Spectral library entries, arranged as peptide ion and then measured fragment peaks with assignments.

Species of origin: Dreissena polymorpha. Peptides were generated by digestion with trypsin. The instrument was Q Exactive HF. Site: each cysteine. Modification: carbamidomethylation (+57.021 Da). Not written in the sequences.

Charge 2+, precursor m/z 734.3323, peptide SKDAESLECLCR
129.102 → 100
937.422 → 38 "y7"
1252.527 → 38 "y10"
216.134 → 25 "b2"
1137.499 → 22 "y9"
1066.470 → 20 "y8"
373.134 → 18
175.119 → 17 "y1"
433.240 → 15
562.286 → 14
737.307 → 14 "y5"
234.144 → 14
302.098 → 14
331.162 → 13 "b3"
608.262 → 13 "y4"
136.075 → 12
362.201 → 12
110.071 → 11
344.191 → 11
173.055 → 10
345.175 → 10
850.389 → 10 "y6"
1254.520 → 10
201.086 → 9 "internal AE"
120.081 → 7
272.122 → 6
313.150 → 6 "b3-H2O"
198.123 → 6 "b2-H2O"
169.097 → 6
199.107 → 6 "b2-NH3"
343.160 → 5
550.303 → 4
139.086 → 4
717.310 → 4
501.193 → 3
226.118 → 3
171.112 → 3
147.112 → 3
550.636 → 3
240.135 → 3
127.086 → 3
335.147 → 3 "y2"
304.961 → 3
216.096 → 3
102.055 → 3 "E immonium"
1235.496 → 3 "y10-NH3"
402.197 → 3 "b4"
390.156 → 3
441.175 → 3
355.122 → 3
200.103 → 2
531.240 → 2 "b5"
187.071 → 2 "internal DA"
318.122 → 2 "y2-NH3"
544.273 → 2
716.324 → 2
245.076 → 2
278.112 → 2
434.236 → 2
181.096 → 2
198.087 → 2
141.102 → 2
158.092 → 2 "y1-NH3"
130.050 → 2
Probability: 99%

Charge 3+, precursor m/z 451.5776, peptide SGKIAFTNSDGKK
129.102 → 100 "y1-H2O"
120.081 → 52 "F immonium"
110.072 → 48
437.222 → 38
183.113 → 31
186.124 → 29
147.113 → 24 "y1"
203.121 → 21
175.119 → 19
130.087 → 19 "y1-NH3"
194.624 → 17
195.088 → 17
534.291 → 16 "y5"
182.129 → 16
717.334 → 15
457.276 → 15 "b5"
223.155 → 15
231.116 → 14
332.230 → 13 "y3"
200.139 → 12
604.345 → 12 "b6"
656.347 → 12
587.315 → 12 "b6-NH3"
648.332 → 12 "y6"
700.398 → 11
308.172 → 10
337.190 → 9
631.299 → 9 "y6-NH3"
557.280 → 9
136.076 → 9
580.277 → 9
214.345 → 8
447.254 → 5 "y4"
655.358 → 5
344.193 → 5 "b7-H2O^2"
155.118 → 5
749.375 → 5 "y7"
556.292 → 4
400.200 → 4
545.227 → 4
221.128 → 4
218.150 → 4
732.350 → 4 "y7-NH3"
368.231 → 4 "b4-H2O"
386.237 → 4 "b4"
210.124 → 4
266.168 → 4
517.286 → 4
505.745 → 4
283.139 → 4
491.262 → 4
145.061 → 4 "b2"
755.415 → 3
185.128 → 3
112.087 → 3
273.156 → 3 "b3"
127.087 → 3
816.403 → 3
251.150 → 3
388.241 → 3
237.133 → 3
191.118 → 3
489.294 → 3
255.146 → 3 "b3-H2O"
Probability: 99%

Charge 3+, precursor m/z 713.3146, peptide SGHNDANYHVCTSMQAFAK
218.150 → 100 "y2"
1043.455 → 72 "y9"
147.113 → 72 "y1"
891.465 → 59
859.326 → 58 "b8"
282.120 → 58 "b3"
655.846 → 54
1142.534 → 48 "y10"
264.108 → 41 "b3-H2O"
696.269 → 39 "b7"
201.123 → 37 "y2-NH3"
484.703 → 37
656.336 → 35
175.118 → 32
365.217 → 32 "y3"
1154.564 → 31
498.698 → 31 "b9^2"
436.257 → 29 "y4"
200.139 → 29 "y2-H2O"
842.301 → 27 "b8-NH3"
715.281 → 18
883.432 → 18 "y8"
358.122 → 18
722.295 → 18 "b13^2"
195.087 → 17 "internal GH"
476.187 → 16
779.805 → 16
851.831 → 16 "b15^2"
846.455 → 16
814.351 → 15
843.321 → 15 "b15-NH3^2"
697.282 → 14
245.075 → 13
704.839 → 13
412.672 → 13
687.285 → 13
709.405 → 13
924.527 → 13
887.346 → 13 "b16^2"
252.108 → 13 "internal HN"
815.338 → 12
511.187 → 12 "b5"
831.352 → 12
679.248 → 12 "b7-NH3"
915.408 → 12
867.499 → 12
260.106 → 12 "internal VC"
978.445 → 12
665.632 → 11
1095.438 → 11
796.327 → 11
624.817 → 11
832.329 → 11
754.416 → 11
204.088 → 10
724.300 → 10
209.140 → 10 "internal HV-CO"
397.162 → 9 "internal HVC"
327.126 → 9
158.093 → 9
418.175 → 9 "internal SMQA"
237.135 → 9 "internal HV"
Probability: 99%

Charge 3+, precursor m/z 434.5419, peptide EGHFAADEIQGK
129.102 → 100 "y1-H2O"
315.165 → 95 "y3-NH3"
110.072 → 79 "H immonium"
204.134 → 77 "y2"
524.227 → 75 "b5-H2O"
453.188 → 64 "b4-H2O"
306.120 → 56 "b3-H2O"
120.081 → 54 "F immonium"
102.055 → 46 "a1"
332.192 → 43 "y3"
425.192 → 42
314.182 → 40 "y3-H2O"
445.278 → 40 "y4"
175.119 → 40
147.113 → 38 "y1"
143.118 → 35
324.130 → 35 "b3"
248.619 → 27
234.145 → 24
157.083 → 24
245.077 → 23 "internal DE"
101.071 → 23 "Q immonium"
710.287 → 23 "b7-H2O"
130.086 → 22 "y1-NH3"
98.985 → 21
542.235 → 20 "b5"
197.129 → 19
278.125 → 17
213.048 → 16
556.310 → 16 "y5-H2O"
213.074 → 16
168.077 → 15
471.196 → 15 "b4"
595.264 → 15 "b6-H2O"
640.307 → 15
136.076 → 14
186.124 → 14 "y2-H2O"
599.272 → 14
689.349 → 14 "y6"
496.225 → 12
563.295 → 8
285.134 → 8 "internal HF"
186.088 → 8 "internal QG"
316.174 → 8
574.318 → 8 "y5"
129.066 → 7
185.092 → 7
217.081 → 7 "internal DE-CO"
697.327 → 7
215.139 → 7
348.665 → 7
338.183 → 6
463.180 → 6
195.088 → 6 "internal GH"
524.318 → 6
171.113 → 6
242.150 → 6 "internal IQ"
514.243 → 6 "a5"
127.087 → 6
101.108 → 6 "K immonium"
131.118 → 6
453.250 → 6
199.182 → 6
410.242 → 5
Probability: 99%

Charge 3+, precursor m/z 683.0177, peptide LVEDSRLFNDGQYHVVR
185.165 → 100 "a2"
175.119 → 80 "y1"
795.907 → 67 "y13^2"
917.945 → 60 "y15^2"
858.452 → 52 "y7"
217.082 → 34
847.400 → 33
967.476 → 29 "y16^2"
673.372 → 29 "y5"
948.476 → 27
510.314 → 26 "y4"
1148.529 → 26
674.391 → 24
147.113 → 24
178.053 → 24
213.160 → 23 "b2"
1108.506 → 23
638.855 → 22
171.076 → 22
633.296 → 21
977.434 → 21
335.147 → 20
448.233 → 20
908.938 → 19 "y15-H2O^2"
561.314 → 19
213.953 → 19
274.185 → 15 "y2"
834.436 → 12
853.429 → 12 "y14^2"
733.369 → 11
946.474 → 10
240.132 → 10
1061.495 → 10
201.124 → 9
213.929 → 9
633.787 → 9
732.381 → 9
255.660 → 8 "y4^2"
603.789 → 8
359.026 → 8
169.133 → 8
475.127 → 7
189.086 → 7
419.140 → 7
226.120 → 7
203.065 → 6 "internal DS"
157.096 → 6
159.091 → 6
215.139 → 6
Probability: 99%